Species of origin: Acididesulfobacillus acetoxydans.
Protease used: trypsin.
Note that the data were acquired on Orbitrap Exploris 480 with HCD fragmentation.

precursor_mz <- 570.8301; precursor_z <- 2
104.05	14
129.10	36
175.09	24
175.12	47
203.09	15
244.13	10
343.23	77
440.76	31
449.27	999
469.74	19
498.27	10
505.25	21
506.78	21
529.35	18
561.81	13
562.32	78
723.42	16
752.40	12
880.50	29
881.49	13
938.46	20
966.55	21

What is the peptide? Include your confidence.
KDPDRLVAAR (confidence 0.99)

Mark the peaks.
175.12: y1
529.35: y5
343.23: y6 2+
449.27: y8 2+
506.78: y9 2+
244.13: b2
966.55: b9
880.50: y8-NH3
440.76: y8-NH3 2+
498.27: y9-NH3 2+
562.32: p-NH3 2+